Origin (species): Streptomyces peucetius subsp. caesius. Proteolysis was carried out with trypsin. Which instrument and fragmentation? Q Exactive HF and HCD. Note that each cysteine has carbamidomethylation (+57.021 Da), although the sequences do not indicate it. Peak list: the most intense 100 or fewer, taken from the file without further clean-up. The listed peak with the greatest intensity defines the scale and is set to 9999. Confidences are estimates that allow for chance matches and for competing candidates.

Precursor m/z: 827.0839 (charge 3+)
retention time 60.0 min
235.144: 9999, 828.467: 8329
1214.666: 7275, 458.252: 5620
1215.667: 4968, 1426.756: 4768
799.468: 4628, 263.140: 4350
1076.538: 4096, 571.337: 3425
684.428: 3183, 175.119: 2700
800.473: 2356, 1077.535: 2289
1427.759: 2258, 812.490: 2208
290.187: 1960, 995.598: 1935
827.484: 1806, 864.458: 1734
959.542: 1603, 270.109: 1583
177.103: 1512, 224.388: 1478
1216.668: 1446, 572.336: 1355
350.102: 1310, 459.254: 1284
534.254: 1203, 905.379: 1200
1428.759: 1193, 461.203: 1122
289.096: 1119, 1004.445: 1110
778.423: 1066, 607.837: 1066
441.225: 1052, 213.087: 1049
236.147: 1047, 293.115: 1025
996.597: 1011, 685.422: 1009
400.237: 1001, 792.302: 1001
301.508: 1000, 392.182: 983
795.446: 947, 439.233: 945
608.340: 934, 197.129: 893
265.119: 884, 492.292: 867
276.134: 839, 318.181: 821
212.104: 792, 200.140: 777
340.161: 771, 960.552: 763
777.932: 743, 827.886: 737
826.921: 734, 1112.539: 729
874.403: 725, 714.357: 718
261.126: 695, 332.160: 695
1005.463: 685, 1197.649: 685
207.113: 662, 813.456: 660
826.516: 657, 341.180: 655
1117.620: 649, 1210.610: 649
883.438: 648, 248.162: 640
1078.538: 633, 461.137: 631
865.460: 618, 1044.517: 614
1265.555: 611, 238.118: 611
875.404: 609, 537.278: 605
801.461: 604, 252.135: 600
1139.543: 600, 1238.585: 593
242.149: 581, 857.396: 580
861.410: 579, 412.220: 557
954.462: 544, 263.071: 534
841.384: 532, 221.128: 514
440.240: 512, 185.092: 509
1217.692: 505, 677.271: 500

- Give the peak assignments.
  y1 +R 175.119, y3 +PW 458.252, y4 +L 571.337, y5 +I 684.428, y6 +Q 812.490, y7 +F 959.542, y9 +GT 1117.620, y10 +P 1214.666, y10^2 607.837, y12 +PD 1426.756, y13^2 +K 777.932, y14^2 +A 813.456, y18^2 1044.517, b2 +VY 263.140, b3 +E 392.182, b11 1265.555, y3-H2O 440.240, y3-NH3 441.225, y6-NH3 795.446, y10-NH3 1197.649, b4-H2O 461.203, a2 235.144, int PD-CO 185.092, int AK 200.140, int PD 213.087, int QI 242.149, int M[Oxidation]I 261.126, int DM[Oxidation] 263.071, int YE-CO 265.119, int DPG 270.109, int FQ 276.134, int YE 293.115, int KPD 341.180, int SDM[Oxidation] 350.102, int AKPD 412.220, a2 isotope 236.147, y3 isotope 459.254, y4 isotope 572.336, y10^2 isotope 608.340, y7 isotope 960.552, y10 isotope 1215.667, y10 2nd isotope 1216.668, y12 isotope 1427.759, y12 2nd isotope 1428.759

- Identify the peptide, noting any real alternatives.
  VYESDM[Oxidation]IAKPDPGTFQILPWR
Match probability: 99%
Could also be: -

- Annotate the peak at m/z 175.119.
  m/z 175.119 is due to y1, that is, the last residue (R), charge 1+.

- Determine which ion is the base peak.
  m/z 235.144, ion a2, the first 2 residues (VY), charge 1+, minus CO.

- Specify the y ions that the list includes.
  y1, y3, y4, y5, y6, y7, y9, y10, y12, y13, y14 and y18.

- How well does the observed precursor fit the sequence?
  theoretical_mz=827.0824; error=+1.8 ppm.